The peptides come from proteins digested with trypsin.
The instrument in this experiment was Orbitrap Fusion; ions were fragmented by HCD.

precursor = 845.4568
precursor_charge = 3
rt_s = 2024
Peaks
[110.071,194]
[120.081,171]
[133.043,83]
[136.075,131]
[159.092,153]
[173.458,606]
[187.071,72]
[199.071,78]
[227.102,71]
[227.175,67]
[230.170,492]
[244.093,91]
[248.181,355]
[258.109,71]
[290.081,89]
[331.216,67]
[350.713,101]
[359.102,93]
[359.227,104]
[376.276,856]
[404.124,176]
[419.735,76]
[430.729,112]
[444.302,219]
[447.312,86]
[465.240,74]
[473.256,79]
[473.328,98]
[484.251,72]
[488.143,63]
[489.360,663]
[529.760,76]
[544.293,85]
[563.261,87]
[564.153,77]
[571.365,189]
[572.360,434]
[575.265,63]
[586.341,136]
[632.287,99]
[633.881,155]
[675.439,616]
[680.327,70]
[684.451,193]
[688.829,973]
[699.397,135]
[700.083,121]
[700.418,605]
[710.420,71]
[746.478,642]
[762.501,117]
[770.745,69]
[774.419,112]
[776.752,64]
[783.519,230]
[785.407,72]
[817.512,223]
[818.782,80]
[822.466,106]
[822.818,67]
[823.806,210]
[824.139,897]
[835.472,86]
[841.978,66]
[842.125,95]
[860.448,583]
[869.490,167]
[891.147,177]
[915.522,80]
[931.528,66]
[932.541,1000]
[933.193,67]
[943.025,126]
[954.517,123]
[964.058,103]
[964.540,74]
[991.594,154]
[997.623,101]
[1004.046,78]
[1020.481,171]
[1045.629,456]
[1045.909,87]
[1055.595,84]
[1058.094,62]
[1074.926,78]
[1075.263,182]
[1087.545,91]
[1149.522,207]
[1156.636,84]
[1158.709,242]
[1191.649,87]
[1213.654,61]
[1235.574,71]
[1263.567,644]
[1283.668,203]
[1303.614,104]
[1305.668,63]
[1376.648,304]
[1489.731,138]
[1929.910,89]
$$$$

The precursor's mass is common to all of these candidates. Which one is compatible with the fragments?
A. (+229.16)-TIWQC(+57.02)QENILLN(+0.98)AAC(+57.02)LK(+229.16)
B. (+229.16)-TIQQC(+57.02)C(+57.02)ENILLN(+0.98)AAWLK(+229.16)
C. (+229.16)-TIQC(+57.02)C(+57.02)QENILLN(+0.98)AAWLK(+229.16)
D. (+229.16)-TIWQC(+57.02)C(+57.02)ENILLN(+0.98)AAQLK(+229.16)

Chosen: B ((+229.16)-TIQQC(+57.02)C(+57.02)ENILLN(+0.98)AAWLK(+229.16)). How many b and y ions match? 4 for A, 18 for B, 16 for C and 4 for D.

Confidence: near certain, 99%
Identified fragments:
m/z 932.541: y6
m/z 376.276: y1
m/z 489.360: y2
m/z 1263.567: b8
m/z 746.478: y4
m/z 675.439: y3
m/z 700.418: b4
m/z 860.448: b5
m/z 230.170: tag ion
m/z 1045.629: y7
m/z 572.360: b3
m/z 1376.648: b9
m/z 1158.709: y8
m/z 817.512: y5
m/z 444.302: b2
m/z 1149.522: b7
m/z 404.124: internal C(+57.02)EN
m/z 1020.481: b6
m/z 159.092: imm W
m/z 1489.731: b10
m/z 244.093: internal EN
m/z 290.081: internal C(+57.02)E
m/z 133.043: imm C(cam)
m/z 564.153: internal C(+57.02)C(+57.02)EN
m/z 187.071: internal N(+0.98)A
m/z 258.109: internal N(+0.98)AA
m/z 1235.574: a8
m/z 331.216: b1
m/z 227.175: internal IL